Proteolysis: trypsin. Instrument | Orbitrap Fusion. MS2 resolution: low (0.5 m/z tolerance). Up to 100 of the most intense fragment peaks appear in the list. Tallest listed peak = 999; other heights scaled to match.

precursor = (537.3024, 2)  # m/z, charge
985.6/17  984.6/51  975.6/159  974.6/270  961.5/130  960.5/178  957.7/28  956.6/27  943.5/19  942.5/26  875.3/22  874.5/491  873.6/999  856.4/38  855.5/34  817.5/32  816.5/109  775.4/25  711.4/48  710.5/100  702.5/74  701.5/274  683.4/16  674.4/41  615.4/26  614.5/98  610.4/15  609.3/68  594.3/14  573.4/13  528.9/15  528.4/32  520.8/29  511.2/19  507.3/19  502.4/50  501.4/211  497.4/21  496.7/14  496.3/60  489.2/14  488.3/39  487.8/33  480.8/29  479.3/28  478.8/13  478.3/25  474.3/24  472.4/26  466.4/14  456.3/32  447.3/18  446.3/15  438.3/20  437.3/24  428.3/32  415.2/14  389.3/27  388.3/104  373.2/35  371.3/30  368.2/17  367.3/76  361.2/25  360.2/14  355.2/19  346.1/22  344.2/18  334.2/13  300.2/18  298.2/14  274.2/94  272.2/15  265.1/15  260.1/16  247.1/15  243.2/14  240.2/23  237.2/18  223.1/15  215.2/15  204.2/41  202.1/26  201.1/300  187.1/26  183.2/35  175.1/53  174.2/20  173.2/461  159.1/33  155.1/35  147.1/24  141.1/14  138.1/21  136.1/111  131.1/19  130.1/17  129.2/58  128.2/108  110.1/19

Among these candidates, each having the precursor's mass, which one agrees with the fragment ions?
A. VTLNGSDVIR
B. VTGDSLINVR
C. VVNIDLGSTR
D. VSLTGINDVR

The answer is B. Count of matched b and y ions: 8 for A, 14 for B, 6 for C and 7 for D.

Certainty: 99%
Ion assignments: a2 (173.2) | y1 (175.1) | b2-H2O (183.2) | b2 (201.1) | b3-H2O (240.2) | y2 (274.2) | y3-NH3 (371.3) | b4 (373.2) | y3 (388.3) | y3 isotope (389.3) | y8 2+ (437.3) | y9 2+ (487.8) | y4 (501.4) | y4 isotope (502.4) | p-H2O 2+ (528.4) | y5 (614.5) | y5 isotope (615.4) | y6 (701.5) | y6 isotope (702.5) | y7 (816.5) | y7 isotope (817.5) | y8-H2O (855.5) | y8-NH3 (856.4) | y8 (873.6) | y8 isotope (874.5) | y9-H2O (956.6) | y9 (974.6) | y9 isotope (975.6)